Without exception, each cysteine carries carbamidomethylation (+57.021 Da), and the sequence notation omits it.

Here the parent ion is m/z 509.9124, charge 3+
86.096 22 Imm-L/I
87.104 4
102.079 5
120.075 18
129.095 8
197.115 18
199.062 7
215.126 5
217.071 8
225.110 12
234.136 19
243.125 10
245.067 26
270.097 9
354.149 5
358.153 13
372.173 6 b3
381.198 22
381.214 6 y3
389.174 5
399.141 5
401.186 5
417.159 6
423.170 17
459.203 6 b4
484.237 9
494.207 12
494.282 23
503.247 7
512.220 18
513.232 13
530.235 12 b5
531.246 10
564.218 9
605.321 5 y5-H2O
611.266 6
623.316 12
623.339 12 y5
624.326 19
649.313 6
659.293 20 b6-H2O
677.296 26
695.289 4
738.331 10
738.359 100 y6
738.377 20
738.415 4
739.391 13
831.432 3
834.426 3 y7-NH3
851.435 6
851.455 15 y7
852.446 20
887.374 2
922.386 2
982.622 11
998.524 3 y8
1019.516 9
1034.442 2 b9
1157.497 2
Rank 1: EIESAFIDELFSK (almost certain)
Matched intensity: 30%; Bond coverage: 8 of 12; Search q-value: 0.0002; Neutral mass: 1526.715 Da; Residues whose order the peaks leave open: E1-E3, F11-K13

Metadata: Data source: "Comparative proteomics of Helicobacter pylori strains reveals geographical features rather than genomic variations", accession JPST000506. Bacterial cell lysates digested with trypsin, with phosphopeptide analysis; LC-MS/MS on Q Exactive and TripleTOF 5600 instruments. Experimental condition: organism: Helicobacter pylori. The digest was prepared with trypsin.